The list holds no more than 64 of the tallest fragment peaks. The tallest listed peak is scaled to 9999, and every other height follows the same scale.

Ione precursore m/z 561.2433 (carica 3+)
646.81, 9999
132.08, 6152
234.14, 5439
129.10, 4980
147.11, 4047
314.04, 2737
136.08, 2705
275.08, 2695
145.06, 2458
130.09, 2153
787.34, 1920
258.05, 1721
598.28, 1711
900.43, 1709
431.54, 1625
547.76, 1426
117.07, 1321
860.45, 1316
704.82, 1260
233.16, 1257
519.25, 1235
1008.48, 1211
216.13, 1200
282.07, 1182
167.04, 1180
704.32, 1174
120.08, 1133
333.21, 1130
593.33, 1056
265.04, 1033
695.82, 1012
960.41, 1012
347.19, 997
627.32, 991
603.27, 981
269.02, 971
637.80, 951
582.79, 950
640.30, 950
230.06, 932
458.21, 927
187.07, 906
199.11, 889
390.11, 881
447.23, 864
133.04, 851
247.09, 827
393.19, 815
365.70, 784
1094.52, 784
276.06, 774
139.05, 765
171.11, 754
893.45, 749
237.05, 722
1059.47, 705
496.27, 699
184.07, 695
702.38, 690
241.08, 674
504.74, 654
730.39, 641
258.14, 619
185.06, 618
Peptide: NC(+57.02)DPTGHLC(+57.02)MYVSK
How sure: 0.99
PTMs: carbamidomethylation on C2 and carbamidomethylation on C9; Chemical formula: C69H108N20O23S3; Monoisotopic mass: 1680.7058 Da; Explained intensity: 57%; Backbone bonds with an ion: 12 of 13; Protein match: Tr-type G domain-containing protein (TRIADDRAFT_37398, B3RSP1); Residues: 357-370; Measured neutral mass: 1680.708 Da; Residues the ladder does not order: N1-C2
Peak annotations: 646.81 -> y11(2+), 234.14 -> y2, 129.10 -> y1-H2O, 147.11 -> y1, 136.08 -> immonium Y, 275.08 -> b2, 130.09 -> y1-NH3, 787.34 -> y6, 258.05 -> b2-NH3, 598.28 -> y10(2+), 900.43 -> y7, 431.54 -> y11(3+), 547.76 -> y9(2+), 519.25 -> y8(2+), 216.13 -> y2-H2O, 704.32 -> y12(2+), 333.21 -> y3, 627.32 -> y5, 637.80 -> y11-H2O(2+), 199.11 -> int PT, 390.11 -> b3, 133.04 -> immonium C(cam), 247.09 -> a2, 393.19 -> int PTGH, 1094.52 -> y9, 276.06 -> int C(+57.02)D, 171.11 -> int PT-CO, 496.27 -> y4

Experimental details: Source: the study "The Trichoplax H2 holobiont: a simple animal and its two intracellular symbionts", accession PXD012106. The sample is from Trichoplax sp. H2. FASP digestion of pooled Trichoplax (10 or 30 animals), 0.8-3 ug peptide, nanoLC 75 cm C18 column with 460 min gradient, Q Exactive Plus. Recorded for this sample: material: whole animals. The digest was prepared with trypsin. Ion dissociation was performed by HCD.